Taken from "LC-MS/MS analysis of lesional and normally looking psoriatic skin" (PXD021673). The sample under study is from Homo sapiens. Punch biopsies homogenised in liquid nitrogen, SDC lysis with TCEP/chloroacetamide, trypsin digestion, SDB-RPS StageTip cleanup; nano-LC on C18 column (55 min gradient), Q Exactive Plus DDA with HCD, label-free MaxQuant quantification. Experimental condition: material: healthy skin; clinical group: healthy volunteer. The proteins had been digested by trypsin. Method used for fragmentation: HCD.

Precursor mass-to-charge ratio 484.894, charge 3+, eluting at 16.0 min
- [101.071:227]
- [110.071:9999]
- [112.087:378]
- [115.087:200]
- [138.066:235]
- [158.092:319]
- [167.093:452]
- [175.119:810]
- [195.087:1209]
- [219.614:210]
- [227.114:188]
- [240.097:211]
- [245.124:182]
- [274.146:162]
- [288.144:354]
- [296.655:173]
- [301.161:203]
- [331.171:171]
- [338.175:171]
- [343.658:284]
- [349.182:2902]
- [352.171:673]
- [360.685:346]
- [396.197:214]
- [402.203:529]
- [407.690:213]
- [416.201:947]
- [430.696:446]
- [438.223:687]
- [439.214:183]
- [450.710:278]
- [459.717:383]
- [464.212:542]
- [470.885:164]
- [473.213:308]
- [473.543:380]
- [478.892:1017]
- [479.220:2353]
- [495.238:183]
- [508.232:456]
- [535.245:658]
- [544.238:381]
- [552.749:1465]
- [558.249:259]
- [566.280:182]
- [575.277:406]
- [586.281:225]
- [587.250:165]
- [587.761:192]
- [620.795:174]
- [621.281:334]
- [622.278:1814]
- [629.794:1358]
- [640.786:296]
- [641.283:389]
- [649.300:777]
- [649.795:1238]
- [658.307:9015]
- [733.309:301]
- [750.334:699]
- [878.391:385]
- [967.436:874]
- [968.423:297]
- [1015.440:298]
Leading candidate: HGSRHQQSADSSR - 99%
PTMs: none
Formula: C55H89N25O22
Calculated mass: 1451.6614 Da
Matched intensity: 89%
Bonds covered: 11 of 12
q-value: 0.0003
Peak labels:
* 175.119 = y(1)
* 349.182 = y(3)
* 464.212 = y(4)
* 535.245 = y(5)
* 622.278 = y(6)
* 750.334 = y(7)
* 878.391 = y(8)
* 1015.440 = y(9)
* 508.232 = y(9)++
* 586.281 = y(10)++
* 629.794 = y(11)++
* 658.307 = y(12)++
* 195.087 = b(2)
* 438.223 = b(4)
* 219.614 = b(4)++
* 575.277 = b(5)
* 288.144 = b(5)++
* 352.171 = b(6)++
* 416.201 = b(7)++
* 459.717 = b(8)++
* 495.238 = b(9)++
* 552.749 = b(10)++
* 158.092 = y(1)-NH3
* 245.124 = y(2)-NH3
* 331.171 = y(3)-H2O
* 733.309 = y(7)-NH3
* 430.696 = y(8)-H2O++
* 620.795 = y(11)-H2O++
* 621.281 = y(11)-NH3++
* 649.300 = y(12)-H2O++
* 649.795 = y(12)-NH3++
* 558.249 = b(5)-NH3
* 343.658 = b(6)-NH3++
* 407.690 = b(7)-NH3++
* 450.710 = b(8)-H2O++
* 544.238 = b(10)-NH3++
* 587.250 = b(11)-H2O++
* 587.761 = b(11)-NH3++
* 167.093 = a(2)
* 478.892 = p-H2O+++
* 479.220 = p-NH3+++
* 301.161 = GSR internal
* 101.071 = imm(Q)
* 110.071 = imm(H)
* 112.087 = imm(R-NH3)